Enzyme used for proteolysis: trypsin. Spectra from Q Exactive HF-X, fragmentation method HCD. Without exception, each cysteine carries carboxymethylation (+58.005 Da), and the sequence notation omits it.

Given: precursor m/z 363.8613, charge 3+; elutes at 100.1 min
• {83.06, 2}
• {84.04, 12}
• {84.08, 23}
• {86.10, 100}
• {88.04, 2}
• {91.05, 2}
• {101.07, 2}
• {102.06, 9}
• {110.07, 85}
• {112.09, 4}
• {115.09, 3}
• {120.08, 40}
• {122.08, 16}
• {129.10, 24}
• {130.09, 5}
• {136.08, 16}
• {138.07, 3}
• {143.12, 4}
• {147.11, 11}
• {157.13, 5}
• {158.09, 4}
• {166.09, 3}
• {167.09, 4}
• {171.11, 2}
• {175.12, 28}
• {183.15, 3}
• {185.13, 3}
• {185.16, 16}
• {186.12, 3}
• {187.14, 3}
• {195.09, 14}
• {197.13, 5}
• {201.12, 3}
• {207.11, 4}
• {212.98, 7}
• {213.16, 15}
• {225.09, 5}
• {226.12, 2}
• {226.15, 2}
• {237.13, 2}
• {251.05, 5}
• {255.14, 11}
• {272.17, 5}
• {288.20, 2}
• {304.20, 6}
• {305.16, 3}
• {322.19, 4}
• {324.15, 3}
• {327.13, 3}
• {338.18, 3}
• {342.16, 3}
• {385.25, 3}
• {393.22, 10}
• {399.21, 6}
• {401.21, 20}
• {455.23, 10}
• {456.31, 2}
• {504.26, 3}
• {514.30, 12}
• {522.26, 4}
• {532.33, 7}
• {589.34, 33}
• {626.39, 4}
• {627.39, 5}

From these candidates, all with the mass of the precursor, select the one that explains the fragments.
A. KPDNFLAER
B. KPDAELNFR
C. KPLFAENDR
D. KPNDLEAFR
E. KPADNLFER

Which one? D, KPNDLEAFR.

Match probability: 99%
Fragment ions:
84.04  imm(E-H2O)
84.08  imm(K-NH3)
86.10  imm(L/I)
88.04  imm(D)
102.06  imm(E)
112.09  imm(R-NH3)
120.08  imm(F)
158.09  y1-NH3
175.12  y1
226.15  b2
305.16  y2-NH3
322.19  y2
327.13  int. PND
393.22  y3
455.23  b4
504.26  y4-H2O
522.26  y4